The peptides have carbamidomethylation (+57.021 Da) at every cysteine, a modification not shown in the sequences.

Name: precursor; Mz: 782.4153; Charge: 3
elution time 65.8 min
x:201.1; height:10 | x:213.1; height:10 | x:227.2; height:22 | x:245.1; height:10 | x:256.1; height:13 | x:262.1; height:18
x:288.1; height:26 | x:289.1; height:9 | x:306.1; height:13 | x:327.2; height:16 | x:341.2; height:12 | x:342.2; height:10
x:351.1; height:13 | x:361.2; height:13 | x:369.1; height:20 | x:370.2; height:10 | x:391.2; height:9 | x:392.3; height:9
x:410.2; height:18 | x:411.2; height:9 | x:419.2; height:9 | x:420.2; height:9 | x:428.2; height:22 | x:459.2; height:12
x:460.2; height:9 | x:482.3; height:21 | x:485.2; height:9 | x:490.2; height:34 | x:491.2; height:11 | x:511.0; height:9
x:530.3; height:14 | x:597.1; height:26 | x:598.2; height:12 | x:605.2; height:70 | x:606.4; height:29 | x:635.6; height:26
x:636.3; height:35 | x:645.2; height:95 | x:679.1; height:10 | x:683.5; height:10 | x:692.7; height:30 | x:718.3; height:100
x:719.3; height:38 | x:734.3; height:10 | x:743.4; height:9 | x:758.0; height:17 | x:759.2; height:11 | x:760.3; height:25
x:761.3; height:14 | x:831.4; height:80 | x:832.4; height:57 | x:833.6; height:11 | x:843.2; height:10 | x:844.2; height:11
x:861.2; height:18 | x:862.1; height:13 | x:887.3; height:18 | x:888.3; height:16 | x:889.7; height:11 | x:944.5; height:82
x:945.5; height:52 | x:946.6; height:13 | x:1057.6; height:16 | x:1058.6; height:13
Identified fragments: {"y2 +SR": 262.1, "y3 +V": 361.2, "y4 +E": 490.2, "y5 +D": 605.2, "y6 +L": 718.3, "y7 +I": 831.4, "y8 +L": 944.5, "y9 +L": 1057.6, "b3 +PAS": 256.1, "b4 +L": 369.1, "b5 +L": 482.3, "b7 +DY": 760.3, "b12(2+)": 645.2, "b14(2+) +LL": 758.0, "y2-NH3": 245.1, "b4-H2O": 351.1, "y4 M+1": 491.2, "y6 M+1": 719.3, "b7 M+1": 761.3, "y8 M+1": 945.5, "y9 M+1": 1058.6}
Likeliest peptide: PASLLDYTPDNTLLILDEVSR (high, 99%)
Molecular formula: C104H169N25O36 | Precursor error: +3.4 ppm | Cleavages seen: 12 of 20 | From protein: Transcription-repair-coupling factor (mfd, P37474) | Residues: 294-314 | Protein's organism: Bacillus subtilis | Measured neutral mass: 2344.224 Da | Stretches of unproven order: P1-S3, D6-Y7, T8-T12, S20-R21

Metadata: The sample derives from Bacillus subtilis subsp. subtilis NCIB 3610 = ATCC 6051 = DSM 10. The sample: strain: NCIB 3610; material: pellicle biofilm cells; time: 32 h. Digestion of the proteins employed trypsin. Fragmented by HCD. Expect fragment mass errors of up to 0.5 m/z.